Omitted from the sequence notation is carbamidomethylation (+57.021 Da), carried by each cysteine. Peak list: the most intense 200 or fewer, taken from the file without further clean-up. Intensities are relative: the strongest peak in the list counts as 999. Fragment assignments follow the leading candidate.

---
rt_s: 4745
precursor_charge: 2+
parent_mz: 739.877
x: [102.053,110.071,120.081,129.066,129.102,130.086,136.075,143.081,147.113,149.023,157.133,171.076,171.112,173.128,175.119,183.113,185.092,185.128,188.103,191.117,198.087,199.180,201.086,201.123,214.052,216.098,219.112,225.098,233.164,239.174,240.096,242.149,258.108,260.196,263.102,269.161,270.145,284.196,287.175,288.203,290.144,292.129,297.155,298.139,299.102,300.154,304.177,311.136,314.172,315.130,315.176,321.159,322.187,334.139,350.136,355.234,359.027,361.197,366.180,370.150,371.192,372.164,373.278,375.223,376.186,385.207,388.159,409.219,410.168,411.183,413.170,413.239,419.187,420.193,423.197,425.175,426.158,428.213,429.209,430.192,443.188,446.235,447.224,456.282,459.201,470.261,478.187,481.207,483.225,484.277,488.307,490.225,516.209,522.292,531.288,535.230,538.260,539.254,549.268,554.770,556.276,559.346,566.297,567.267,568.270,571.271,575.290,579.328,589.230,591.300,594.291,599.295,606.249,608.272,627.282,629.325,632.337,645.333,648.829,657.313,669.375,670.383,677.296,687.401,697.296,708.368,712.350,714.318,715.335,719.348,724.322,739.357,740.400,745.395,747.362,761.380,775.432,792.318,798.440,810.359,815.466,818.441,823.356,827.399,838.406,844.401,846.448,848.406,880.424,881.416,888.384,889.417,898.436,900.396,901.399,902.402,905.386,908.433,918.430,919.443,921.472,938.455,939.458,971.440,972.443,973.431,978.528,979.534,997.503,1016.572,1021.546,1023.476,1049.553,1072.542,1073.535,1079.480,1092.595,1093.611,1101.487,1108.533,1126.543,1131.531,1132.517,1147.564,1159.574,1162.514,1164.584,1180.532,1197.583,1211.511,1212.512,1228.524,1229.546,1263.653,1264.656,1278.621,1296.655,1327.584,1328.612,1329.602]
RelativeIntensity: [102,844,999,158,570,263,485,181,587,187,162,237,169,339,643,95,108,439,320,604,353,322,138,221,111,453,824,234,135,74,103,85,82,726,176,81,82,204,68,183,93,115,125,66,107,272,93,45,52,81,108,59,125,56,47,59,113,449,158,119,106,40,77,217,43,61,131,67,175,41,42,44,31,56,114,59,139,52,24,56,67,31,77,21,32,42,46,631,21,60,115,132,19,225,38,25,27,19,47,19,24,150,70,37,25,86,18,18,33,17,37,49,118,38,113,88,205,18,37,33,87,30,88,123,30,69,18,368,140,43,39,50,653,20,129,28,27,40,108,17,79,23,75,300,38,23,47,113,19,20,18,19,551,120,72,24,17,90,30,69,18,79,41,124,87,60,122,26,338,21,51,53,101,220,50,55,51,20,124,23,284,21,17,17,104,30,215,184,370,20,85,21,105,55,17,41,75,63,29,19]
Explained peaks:
mz,ion
147.11,y1 +K
260.20,y2 +I
373.28,y3 +L
488.31,y4 +D
559.35,y5 +A
687.40,y6 +Q
815.47,y7 +Q
978.53,y8 +Y
1049.55,y9 +A
1164.58,y10 +D
1263.65,y11 +V
632.34,y11++
216.10,b2 +NT
430.19,b4 +VD
129.10,y1-H2O
130.09,y1-NH3
798.44,y7-NH3
1147.56,y10-NH3
198.09,b2-H2O
297.16,b3-H2O
298.14,b3-NH3
413.17,b4-NH3
483.23,b5-H2O
973.43,b9-H2O
188.10,a2
287.18,a3
300.15,internal ADL
315.13,internal QAD
350.14,internal DAY
413.24,internal ADLI
428.21,internal QADL
443.19,internal QQAD
136.08,imm(Y)
979.53,y8 isotope
1264.66,y11 isotope
Peptide matches:
1. NTVDAYQQADLIK [0.99]
Mods: none
Chemical formula: C64H103N17O23
Cleavages seen: 11 of 12
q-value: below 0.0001
Residues the ladder does not order: N1-T2

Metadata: The biological source of the sample is Schistosoma mansoni. Sample details: material: male head; time: adult, 45 days after mouse infection; sex: male. Protein cleavage by trypsin.